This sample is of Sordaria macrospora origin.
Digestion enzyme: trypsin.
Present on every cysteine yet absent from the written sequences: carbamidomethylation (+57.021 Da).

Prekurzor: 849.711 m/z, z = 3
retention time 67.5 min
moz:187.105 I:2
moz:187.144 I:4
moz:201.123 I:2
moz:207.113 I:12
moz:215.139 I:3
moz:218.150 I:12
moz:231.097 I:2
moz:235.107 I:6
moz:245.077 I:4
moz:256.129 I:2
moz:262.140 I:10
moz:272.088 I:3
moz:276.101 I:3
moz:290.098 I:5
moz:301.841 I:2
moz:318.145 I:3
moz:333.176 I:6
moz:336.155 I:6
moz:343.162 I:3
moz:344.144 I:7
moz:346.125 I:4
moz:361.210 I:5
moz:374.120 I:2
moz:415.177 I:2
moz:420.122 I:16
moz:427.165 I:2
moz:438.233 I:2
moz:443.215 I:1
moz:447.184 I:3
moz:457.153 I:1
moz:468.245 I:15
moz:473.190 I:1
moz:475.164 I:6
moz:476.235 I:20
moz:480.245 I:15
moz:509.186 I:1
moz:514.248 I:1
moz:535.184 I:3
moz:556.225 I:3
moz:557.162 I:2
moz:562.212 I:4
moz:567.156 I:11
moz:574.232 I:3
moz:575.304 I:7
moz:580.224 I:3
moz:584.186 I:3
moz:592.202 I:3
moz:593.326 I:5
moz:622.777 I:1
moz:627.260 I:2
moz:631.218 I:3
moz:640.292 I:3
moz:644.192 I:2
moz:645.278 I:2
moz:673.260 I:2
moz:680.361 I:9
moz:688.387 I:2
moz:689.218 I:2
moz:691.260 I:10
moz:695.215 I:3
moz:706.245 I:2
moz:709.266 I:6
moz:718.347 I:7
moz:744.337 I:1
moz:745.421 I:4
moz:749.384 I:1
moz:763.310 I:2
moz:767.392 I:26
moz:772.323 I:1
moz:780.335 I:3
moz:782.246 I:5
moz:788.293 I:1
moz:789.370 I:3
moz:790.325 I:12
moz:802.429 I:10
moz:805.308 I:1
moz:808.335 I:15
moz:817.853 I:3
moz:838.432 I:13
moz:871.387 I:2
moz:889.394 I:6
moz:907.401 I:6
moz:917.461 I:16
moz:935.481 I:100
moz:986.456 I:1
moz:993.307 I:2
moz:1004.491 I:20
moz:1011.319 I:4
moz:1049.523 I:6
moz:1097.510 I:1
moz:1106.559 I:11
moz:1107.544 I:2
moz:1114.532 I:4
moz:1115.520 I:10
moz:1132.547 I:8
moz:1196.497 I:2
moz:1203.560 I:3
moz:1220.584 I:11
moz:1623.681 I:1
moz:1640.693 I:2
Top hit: AYTEDEVVSSDMNGNPASSIFDAK, almost certain
Mods: none; Formula: C107H163N27O43S; Backbone bonds with an ion: 17 of 23; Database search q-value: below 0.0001; Source protein: Glyceraldehyde-3-phosphate dehydrogenase (GPD, Q8WZN0); Location: 274-297; Species: Sordaria macrospora; Measured neutral mass: 2546.111 Da
Annotated peaks:
201.123,y2-NH3
207.113,a2
218.150,y2
231.097,int(TE)
235.107,b2
245.077,int(ED)
256.129,int(PAS)
272.088,int(SSD-H2O)
290.098,int(SSD)
318.145,b3-H2O
333.176,y3
336.155,b3
343.162,int(PASS)
344.144,int(DEV)
346.125,int(TED)
374.120,int(EDE)
443.215,int(DEVV)
447.184,b4-H2O
468.245,y9²⁺
473.190,int(EDEV)
475.164,int(TEDE)
480.245,y4
509.186,int(YTED)
562.212,b5-H2O
580.224,b5
593.326,y5
680.361,y6
691.260,b6-H2O
709.266,b6
749.384,y7-H2O
767.392,y7
780.335,a7
790.325,b7-H2O
808.335,b7
838.432,y8
889.394,b8-H2O
907.401,b8
935.481,y9
1049.523,y10
1196.497,b11
1203.560,y12-NH3
1220.584,y12
1623.681,y16-NH3